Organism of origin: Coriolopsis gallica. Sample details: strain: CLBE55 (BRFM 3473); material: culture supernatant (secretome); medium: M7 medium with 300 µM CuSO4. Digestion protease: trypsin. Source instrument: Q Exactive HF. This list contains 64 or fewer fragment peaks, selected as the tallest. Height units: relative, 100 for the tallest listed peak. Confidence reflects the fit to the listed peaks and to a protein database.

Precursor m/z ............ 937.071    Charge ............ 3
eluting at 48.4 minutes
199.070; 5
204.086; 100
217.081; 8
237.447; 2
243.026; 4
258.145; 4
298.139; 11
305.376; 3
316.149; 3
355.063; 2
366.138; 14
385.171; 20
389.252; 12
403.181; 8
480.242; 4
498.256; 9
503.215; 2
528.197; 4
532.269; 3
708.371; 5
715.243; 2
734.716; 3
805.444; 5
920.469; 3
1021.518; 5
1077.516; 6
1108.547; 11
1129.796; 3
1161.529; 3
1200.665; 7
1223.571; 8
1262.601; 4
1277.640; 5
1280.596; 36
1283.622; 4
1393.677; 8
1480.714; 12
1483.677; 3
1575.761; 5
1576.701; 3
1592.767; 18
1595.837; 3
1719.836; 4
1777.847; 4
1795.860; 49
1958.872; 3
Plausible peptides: {"DTVSIGDSTDN[Glycan:HexNAc2Hex5]VTIR": 0.90}
Modifications: an N-glycan of composition HexNAc2Hex5 on N11
Molecular formula: C110H185N21O63
Calculated monoisotopic mass: 2808.1918 Da
Matched intensity: 62%
Bonds covered: 5 of 14
Order not shown by the fragments: D1-T2, G6-V12, T13-R15
Marked peaks:
ox HexNAc: 204.09
Y1: 1795.86
b4-18: 385.17
Y0: 1592.77
ox HexHexNAc: 366.14
y3: 389.25
b3-18: 298.14
b5-18: 498.26
b2: 217.08
b4: 403.18
y10: 1077.52
b2-18: 199.07
y12: 1277.64
int SIG: 258.15
ox Hex2HexNAc: 528.20
b3: 316.15